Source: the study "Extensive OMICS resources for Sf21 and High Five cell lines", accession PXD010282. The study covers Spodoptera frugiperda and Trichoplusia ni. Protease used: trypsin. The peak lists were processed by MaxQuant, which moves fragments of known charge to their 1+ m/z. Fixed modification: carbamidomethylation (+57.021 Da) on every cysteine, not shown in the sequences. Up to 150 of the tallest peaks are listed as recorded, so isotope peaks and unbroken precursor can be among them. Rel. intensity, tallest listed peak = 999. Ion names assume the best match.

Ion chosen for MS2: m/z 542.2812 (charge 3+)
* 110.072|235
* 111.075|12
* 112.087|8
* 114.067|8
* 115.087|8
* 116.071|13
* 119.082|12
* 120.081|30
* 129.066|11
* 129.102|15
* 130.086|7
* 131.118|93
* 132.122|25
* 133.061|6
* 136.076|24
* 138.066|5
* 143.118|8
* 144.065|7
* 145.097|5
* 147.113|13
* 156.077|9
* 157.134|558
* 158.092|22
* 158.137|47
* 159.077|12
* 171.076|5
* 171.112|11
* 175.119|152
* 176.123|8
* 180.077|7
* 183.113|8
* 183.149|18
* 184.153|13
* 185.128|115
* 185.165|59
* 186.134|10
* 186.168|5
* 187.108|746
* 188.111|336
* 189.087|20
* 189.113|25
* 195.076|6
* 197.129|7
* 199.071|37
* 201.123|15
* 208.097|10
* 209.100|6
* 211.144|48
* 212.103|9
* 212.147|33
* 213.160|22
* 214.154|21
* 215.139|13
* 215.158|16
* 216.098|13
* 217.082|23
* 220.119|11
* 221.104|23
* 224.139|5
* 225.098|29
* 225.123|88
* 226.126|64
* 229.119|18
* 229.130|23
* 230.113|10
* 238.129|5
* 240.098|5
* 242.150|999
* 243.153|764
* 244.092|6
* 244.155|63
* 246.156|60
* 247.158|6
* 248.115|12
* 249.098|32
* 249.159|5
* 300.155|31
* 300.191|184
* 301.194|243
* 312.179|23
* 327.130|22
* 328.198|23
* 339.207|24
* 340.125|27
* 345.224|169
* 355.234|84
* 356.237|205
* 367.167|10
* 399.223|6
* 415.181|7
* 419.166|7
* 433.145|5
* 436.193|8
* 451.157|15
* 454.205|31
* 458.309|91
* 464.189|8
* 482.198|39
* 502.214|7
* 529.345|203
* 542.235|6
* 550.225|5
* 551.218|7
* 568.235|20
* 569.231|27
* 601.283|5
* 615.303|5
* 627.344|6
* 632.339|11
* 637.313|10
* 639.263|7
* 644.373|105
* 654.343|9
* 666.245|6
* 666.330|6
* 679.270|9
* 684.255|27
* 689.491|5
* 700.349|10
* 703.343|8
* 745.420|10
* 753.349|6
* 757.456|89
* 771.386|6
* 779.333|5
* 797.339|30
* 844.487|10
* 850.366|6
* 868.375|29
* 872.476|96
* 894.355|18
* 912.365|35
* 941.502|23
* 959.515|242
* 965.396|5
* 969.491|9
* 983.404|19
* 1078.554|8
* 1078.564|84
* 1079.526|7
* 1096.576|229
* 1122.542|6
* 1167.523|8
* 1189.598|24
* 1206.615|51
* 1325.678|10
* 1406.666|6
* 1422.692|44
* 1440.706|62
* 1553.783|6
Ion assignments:
175.12 y1
246.16 y2
345.22 y3
458.31 y4
529.35 y5
644.37 y6
757.46 y7
872.48 y8
959.52 y9
1096.58 y10
1325.68 y12
1440.71 y13
1553.78 y14
185.13 b2
300.16 b3
753.35 b7
868.38 b8
1167.52 b11
158.09 y1-NH3
229.13 y2-NH3
328.20 y3-NH3
627.34 y6-NH3
941.50 y9-H2O
1078.56 y10-H2O
1206.62 y11-H2O
654.34 y12-H2O++
1422.69 y13-H2O
850.37 b8-H2O
157.13 a2
143.12 internal VA-CO
171.11 internal VA
185.17 internal IV-CO
189.09 internal DT-CO
199.07 internal DT-H2O
201.12 internal LD-CO
212.10 internal TQ-H2O
213.16 internal IV
217.08 internal DT
225.10 internal HS
229.12 internal LD
230.11 internal TQ
340.13 internal HSD
355.23 internal AIVA
399.22 internal DAIV
415.18 internal DLDA
454.21 internal TQHS
482.20 internal DTQH
110.07 immonium H
112.09 immonium R-NH3
111.08 immonium H isotope
158.14 a2 isotope
176.12 y1 isotope
186.13 b2 isotope
186.17 internal IV-CO isotope
247.16 y2 isotope
ID: ALDTQHSDLDAIVAR [99%]
Precursor error: +0.1 ppm
Share of listed intensity explained: 41%
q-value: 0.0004
Measured neutral mass: 1623.822 Da